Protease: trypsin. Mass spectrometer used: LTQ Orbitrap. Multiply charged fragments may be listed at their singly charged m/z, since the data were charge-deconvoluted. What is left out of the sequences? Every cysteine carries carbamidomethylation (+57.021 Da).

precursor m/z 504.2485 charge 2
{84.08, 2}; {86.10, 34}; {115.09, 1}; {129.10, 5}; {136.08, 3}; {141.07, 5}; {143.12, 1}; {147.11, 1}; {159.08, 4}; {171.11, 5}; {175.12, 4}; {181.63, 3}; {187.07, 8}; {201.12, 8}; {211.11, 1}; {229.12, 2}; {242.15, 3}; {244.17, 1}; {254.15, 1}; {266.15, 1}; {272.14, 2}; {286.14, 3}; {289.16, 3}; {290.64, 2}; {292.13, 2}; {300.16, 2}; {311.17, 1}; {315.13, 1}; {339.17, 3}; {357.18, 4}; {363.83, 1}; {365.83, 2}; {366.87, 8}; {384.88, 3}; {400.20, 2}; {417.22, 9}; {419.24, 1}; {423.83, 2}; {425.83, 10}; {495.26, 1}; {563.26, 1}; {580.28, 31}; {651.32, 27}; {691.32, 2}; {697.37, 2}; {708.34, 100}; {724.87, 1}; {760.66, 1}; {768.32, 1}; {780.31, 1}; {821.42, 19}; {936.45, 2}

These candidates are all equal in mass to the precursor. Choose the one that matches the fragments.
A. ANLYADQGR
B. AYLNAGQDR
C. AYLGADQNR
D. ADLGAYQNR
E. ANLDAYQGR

Answer: D (ADLGAYQNR). How many b and y ions match? 2 for A, 2 for B, 4 for C, 12 for D and 2 for E.

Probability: 99%
Fragment annotation: 175.12: y1 +R | 289.16: y2 +N | 417.22: y3 +Q | 580.28: y4 +Y | 290.64: y4++ | 651.32: y5 +A | 708.34: y6 +G | 821.42: y7 +L | 936.45: y8 +D | 187.07: b2 +AD | 300.16: b3 +L | 357.18: b4 +G | 272.14: y2-NH3 | 563.26: y4-NH3 | 691.32: y6-NH3 | 339.17: b4-H2O | 159.08: a2 | 143.12: internal LG-CO | 171.11: internal LG | 201.12: internal DL-CO | 229.12: internal DL | 242.15: internal LGA | 286.14: internal DLG | 292.13: internal YQ | 86.10: L/I immonium | 136.08: Y immonium